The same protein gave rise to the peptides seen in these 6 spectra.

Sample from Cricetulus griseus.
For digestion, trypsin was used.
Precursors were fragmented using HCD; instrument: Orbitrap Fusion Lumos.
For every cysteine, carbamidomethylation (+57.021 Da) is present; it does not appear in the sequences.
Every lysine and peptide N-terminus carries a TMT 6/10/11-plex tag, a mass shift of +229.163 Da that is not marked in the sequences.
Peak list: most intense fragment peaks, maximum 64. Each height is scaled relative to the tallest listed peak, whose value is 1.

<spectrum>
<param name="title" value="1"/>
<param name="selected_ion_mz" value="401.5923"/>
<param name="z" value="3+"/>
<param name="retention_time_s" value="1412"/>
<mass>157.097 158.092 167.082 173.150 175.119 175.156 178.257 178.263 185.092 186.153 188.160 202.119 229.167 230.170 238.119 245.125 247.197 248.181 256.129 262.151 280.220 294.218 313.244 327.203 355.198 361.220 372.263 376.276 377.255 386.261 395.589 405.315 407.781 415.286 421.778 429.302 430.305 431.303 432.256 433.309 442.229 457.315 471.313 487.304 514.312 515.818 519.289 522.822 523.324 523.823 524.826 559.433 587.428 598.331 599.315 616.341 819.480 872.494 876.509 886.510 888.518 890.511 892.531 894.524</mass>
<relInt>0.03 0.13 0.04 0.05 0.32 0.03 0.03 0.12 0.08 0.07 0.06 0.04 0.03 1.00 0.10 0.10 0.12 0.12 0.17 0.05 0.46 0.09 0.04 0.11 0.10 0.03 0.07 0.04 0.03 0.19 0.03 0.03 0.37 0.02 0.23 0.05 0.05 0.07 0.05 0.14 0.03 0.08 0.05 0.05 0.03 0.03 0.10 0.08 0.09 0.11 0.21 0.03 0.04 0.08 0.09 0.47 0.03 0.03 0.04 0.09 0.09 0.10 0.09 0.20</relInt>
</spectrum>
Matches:
1) KPSAVSR [near certain]
Fragment annotation: y1-17 158.092, y1 175.119, intact tag 230.170, int PSA-18 238.119, y2-17 245.125, int PSA 256.129, y2 262.151, b1(2+) 294.218, int PSAV 355.198, y3 361.220, b3-18(2+) 377.255, b3(2+) 386.261, precursor-18(3+) 395.589, b4(2+) 421.778, y4 432.256, int PSAVS 442.229, b5(2+) 471.313, y5 519.289, a1 559.433, b1 587.428, y6-18 598.331, y6-17 599.315, y6 616.341

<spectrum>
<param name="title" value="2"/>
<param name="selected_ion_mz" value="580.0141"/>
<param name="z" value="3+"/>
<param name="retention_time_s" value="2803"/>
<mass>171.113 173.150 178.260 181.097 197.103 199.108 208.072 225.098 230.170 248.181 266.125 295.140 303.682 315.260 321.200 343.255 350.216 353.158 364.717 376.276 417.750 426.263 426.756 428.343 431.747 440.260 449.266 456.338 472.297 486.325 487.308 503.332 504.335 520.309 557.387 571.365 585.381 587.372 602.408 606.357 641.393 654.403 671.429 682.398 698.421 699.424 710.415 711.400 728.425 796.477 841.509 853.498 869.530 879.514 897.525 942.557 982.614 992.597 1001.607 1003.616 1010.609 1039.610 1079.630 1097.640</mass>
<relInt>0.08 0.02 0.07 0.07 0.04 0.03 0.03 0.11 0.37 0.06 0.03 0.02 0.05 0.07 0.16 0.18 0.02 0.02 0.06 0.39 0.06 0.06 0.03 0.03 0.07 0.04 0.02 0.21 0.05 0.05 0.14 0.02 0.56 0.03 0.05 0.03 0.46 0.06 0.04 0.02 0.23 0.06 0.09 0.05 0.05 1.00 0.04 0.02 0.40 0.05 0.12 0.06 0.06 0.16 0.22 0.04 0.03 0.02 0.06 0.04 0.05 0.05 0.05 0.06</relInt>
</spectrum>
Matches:
1) LLENPTISHQK [near certain]
Fragment annotation: int PT-28 171.113, int PT-18 181.097, int SH-28 197.103, int PT 199.108, int SH 225.098, intact tag 230.170, int HQ 266.125, a1 315.260, y3(2+) 321.200, b1 343.255, int SHQ 353.158, y4(2+) 364.717, y1 376.276, a2 428.343, b2 456.338, y2-18 486.325, y2-17 487.308, y2 504.335, y7(2+) 520.309, a3 557.387, b3 585.381, y3 641.393, a4 671.429, b4-17 682.398, b4 699.424, y4-18 710.415, y4-17 711.400, y4 728.425, b5 796.477, y5 841.509, a6 869.530, b6-18 879.514, b6 897.525, y6 942.557, a7 982.614, b7-18 992.597, b7 1010.609, y7 1039.610, b8-18 1079.630, b8 1097.640

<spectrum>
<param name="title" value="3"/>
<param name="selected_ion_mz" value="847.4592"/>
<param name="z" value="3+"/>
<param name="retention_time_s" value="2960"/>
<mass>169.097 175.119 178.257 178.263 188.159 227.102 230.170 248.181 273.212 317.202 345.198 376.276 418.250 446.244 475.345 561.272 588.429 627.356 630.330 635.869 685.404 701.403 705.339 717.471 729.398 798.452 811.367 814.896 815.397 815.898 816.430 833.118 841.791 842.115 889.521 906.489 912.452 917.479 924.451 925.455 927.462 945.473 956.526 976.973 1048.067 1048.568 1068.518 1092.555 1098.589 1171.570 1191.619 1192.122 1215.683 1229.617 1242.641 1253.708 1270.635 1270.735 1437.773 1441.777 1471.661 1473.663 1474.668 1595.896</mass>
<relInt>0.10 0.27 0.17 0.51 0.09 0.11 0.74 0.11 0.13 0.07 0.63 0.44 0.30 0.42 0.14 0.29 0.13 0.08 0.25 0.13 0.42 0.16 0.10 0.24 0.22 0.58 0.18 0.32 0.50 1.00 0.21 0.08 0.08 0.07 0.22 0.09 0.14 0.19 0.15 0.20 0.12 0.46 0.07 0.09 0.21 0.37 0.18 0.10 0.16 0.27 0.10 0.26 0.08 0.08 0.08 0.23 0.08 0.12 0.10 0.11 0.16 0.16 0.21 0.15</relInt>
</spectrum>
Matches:
1) DTPSVSEPEVPQRGDELVK [near certain]
Fragment annotation: int EP 227.102, intact tag 230.170, a1 317.202, b1 345.198, y1 376.276, a2 418.250, b2 446.244, y2 475.345, y3 588.429, y9-17(2+) 627.356, b4 630.330, y9(2+) 635.869, y10(2+) 685.404, a5 701.403, y4 717.471, b5 729.398, y12(2+) 798.452, b6 816.430, precursor-17(3+) 841.791, y6 889.521, y14(2+) 906.489, b15(2+) 912.452, a7 917.479, b7-18 927.462, b7 945.473, b16(2+) 976.973, y17(2+) 1048.067, y17(2+)+i 1048.568, y18(2+) 1098.589, b9 1171.570, a10 1242.641, y9-17 1253.708, b10 1270.635, y9 1270.735, y12 1595.896

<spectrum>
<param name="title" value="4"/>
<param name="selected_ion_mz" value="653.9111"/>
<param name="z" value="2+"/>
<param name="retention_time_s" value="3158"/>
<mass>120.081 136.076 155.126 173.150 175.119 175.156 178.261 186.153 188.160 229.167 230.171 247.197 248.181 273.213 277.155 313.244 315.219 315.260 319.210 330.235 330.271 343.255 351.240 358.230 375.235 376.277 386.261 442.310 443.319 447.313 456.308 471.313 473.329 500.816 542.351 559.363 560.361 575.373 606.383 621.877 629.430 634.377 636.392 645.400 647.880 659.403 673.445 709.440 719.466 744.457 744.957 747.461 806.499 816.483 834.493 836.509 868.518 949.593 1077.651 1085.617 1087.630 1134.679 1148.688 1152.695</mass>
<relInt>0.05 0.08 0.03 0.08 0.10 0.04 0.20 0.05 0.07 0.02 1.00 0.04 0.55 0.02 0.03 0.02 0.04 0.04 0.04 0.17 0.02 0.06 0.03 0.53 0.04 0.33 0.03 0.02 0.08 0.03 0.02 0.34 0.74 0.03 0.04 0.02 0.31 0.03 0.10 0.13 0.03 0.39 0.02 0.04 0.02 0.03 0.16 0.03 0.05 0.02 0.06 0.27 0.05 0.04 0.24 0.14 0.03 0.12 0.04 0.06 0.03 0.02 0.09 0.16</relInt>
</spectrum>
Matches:
1) QLYLSPK [near certain]
Fragment annotation: Y immonium 136.076, intact tag 230.171, int LY 277.155, a1 330.235, b1 358.230, y1 376.277, a2 443.319, b2 471.313, y2 473.329, y3-18 542.351, y3 560.361, a3 606.383, b3 634.377, precursor-17(2+) 645.400, y4 673.445, a4 719.466, b4 747.461, a5 806.499, b5-18 816.483, b5 834.493, y5 836.509, y6 949.593

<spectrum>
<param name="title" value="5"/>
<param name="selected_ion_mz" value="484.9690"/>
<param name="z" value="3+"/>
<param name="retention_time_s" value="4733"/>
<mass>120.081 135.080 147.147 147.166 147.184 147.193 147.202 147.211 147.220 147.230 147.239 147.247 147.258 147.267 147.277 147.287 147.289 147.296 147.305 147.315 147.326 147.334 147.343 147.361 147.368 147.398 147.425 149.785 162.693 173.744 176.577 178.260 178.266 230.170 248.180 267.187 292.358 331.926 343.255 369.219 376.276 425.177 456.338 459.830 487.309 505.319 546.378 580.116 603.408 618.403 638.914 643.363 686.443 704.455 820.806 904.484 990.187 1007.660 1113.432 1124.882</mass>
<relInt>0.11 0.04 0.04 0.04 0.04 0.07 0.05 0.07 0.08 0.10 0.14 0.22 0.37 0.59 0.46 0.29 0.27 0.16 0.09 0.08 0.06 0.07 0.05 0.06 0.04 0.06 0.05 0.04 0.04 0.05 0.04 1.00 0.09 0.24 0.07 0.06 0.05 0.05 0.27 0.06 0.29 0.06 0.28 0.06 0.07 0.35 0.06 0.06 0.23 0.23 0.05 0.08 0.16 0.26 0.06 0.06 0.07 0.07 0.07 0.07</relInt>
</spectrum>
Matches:
1) LLFTMLEK [near certain]
Fragment annotation: F immonium 120.081, intact tag 230.170, b1 343.255, y1 376.276, b2 456.338, y2-18 487.309, y2 505.319, b3 603.408, y3 618.403, b4-18 686.443, b4 704.455

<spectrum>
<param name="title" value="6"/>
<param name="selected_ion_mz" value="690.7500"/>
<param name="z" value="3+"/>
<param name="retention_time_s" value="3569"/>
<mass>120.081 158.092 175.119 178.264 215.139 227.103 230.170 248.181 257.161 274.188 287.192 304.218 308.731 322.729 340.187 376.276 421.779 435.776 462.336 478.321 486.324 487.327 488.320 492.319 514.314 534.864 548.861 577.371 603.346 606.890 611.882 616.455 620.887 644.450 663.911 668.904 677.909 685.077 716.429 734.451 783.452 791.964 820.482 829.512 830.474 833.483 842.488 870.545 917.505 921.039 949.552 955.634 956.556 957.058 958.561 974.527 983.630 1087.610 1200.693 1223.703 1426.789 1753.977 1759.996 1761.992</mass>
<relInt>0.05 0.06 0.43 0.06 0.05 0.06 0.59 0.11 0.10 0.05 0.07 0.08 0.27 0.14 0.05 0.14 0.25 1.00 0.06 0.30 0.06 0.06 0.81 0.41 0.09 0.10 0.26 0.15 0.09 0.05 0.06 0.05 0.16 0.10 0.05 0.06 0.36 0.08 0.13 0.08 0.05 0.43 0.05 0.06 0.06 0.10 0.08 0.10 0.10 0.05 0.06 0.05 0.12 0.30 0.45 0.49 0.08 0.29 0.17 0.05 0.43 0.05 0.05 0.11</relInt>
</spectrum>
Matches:
1) GKPEIIGSNLDTLVR [near certain]
Fragment annotation: y1-17 158.092, y1 175.119, int TL 215.139, int PE 227.103, intact tag 230.170, y2-17 257.161, y2 274.188, b1 287.192, b2(2+) 322.729, int PEI 340.187, b4(2+) 435.776, y4 488.320, b5(2+) 492.319, b6(2+) 548.861, b7(2+) 577.371, y5 603.346, b8-18(2+) 611.882, a2 616.455, b8(2+) 620.887, b2 644.450, b9-18(2+) 668.904, b9(2+) 677.909, precursor-17(3+) 685.077, y6 716.429, b10(2+) 734.451, b11-17(2+) 783.452, b11(2+) 791.964, y7 830.474, b12-18(2+) 833.483, b12(2+) 842.488, b4 870.545, y8 917.505, a5 955.634, y9 974.527, b5 983.630, y10 1087.610, y11 1200.693, y13 1426.789

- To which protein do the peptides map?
  Condensin complex subunit 1 (Ncapd2, A0A9J7GFE8).

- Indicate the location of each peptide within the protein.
  LLENPTISHQK (205-215), DTPSVSEPEVPQRGDELVK (589-607), QLYLSPK (690-696), GKPEIIGSNLDTLVR (775-789), LLFTMLEK (1048-1055), KPSAVSR (1308-1314).

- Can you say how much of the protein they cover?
  They cover 5% of the protein, 67 of its 1391 residues.